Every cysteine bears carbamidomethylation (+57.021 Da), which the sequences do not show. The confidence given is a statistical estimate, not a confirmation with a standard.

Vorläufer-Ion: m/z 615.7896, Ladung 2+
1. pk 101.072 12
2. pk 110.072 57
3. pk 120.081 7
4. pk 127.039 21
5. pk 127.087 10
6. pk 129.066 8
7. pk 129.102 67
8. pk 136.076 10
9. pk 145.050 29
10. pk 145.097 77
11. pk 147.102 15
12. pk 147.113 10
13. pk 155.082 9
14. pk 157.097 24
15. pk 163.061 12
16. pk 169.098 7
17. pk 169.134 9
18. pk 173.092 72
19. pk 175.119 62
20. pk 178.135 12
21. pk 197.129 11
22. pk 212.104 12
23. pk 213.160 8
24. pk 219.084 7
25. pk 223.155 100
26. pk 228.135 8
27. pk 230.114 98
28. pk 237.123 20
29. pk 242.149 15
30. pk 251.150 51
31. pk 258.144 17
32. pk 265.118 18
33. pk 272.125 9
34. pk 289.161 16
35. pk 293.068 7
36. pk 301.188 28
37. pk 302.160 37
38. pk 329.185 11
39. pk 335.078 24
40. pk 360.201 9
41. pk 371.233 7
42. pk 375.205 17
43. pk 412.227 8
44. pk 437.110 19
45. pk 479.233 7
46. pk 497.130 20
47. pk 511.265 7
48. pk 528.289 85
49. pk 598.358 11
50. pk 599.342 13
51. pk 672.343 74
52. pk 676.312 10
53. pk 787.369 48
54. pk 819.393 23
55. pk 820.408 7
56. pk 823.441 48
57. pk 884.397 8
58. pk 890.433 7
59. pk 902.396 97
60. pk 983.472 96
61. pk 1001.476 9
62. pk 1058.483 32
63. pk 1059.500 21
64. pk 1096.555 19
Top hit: TAGVDDSGPAAGGR
How sure: likely
Competing matches: TAGVDDGSPAAGGR, unlikely
The fragments do not clearly separate these candidates.
Measured neutral mass: 1229.565 Da
Ion assignments, taking the likeliest candidate: b3 at 230.114 | y10 at 902.396 | y6 at 528.289 | a2 at 145.097 | y8 at 672.343 | b2 at 173.092 | internal GV-CO at 129.102 | y1 at 175.119 | y9 at 787.369 | y12 at 1058.483 | a4 at 301.188 | internal GV at 157.097 | y3 at 289.161 | b3-H2O at 212.104 | internal AG-CO at 101.072 | b4 at 329.185 | y4 at 360.201 | internal GVD at 272.125 | b2-H2O at 155.082 | internal AGV at 228.135 | internal AG at 129.066 | internal PA at 169.098 | y6-NH3 at 511.265

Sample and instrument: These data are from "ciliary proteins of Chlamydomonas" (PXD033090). Organism of origin: Chlamydomonas reinhardtii. enzyme=trypsin. Peptides were fragmented with HCD and the spectra were recorded on Q Exactive HF.